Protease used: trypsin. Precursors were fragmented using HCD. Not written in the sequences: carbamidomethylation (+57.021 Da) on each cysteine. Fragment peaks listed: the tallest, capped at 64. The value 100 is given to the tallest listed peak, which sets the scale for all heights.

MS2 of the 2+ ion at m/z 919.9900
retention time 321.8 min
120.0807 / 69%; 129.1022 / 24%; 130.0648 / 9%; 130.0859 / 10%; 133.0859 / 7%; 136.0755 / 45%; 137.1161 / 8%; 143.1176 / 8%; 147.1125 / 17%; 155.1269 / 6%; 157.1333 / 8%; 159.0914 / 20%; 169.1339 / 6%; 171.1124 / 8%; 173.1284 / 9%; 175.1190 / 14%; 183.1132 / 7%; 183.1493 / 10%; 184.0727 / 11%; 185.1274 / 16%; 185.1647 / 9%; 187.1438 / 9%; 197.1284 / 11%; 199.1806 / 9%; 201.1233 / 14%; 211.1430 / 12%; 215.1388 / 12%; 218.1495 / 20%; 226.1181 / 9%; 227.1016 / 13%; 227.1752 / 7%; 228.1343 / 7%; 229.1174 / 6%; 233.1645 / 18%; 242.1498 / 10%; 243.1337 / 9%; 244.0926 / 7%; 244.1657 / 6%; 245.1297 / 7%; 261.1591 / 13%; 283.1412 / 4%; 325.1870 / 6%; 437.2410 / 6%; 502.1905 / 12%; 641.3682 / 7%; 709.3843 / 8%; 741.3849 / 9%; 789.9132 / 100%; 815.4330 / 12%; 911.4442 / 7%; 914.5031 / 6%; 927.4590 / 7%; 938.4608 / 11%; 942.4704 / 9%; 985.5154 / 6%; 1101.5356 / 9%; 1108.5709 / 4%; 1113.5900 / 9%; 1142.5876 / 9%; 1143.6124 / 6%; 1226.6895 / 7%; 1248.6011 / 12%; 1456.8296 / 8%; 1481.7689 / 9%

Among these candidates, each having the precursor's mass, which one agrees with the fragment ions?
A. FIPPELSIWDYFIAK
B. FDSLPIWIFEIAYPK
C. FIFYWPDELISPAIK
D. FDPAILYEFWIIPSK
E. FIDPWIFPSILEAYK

Candidate A.

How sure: confident
Labelled peaks: {"120.0807": "immonium F", "129.1022": "y1-H2O", "130.0859": "y1-NH3", "136.0755": "immonium Y", "147.1125": "y1", "157.1333": "IA-CO internal", "159.0914": "immonium W", "183.1493": "IP-CO internal", "185.1274": "IA internal", "201.1233": "y2-NH3", "211.1430": "IP internal", "215.1388": "EL-CO internal", "218.1495": "y2", "227.1016": "PE internal", "233.1645": "a2", "243.1337": "EL internal", "261.1591": "b2", "437.2410": "IPPE internal", "641.3682": "y5", "741.3849": "y12²⁺", "789.9132": "y13²⁺", "942.4704": "y7", "1142.5876": "y9", "1481.7689": "y12"}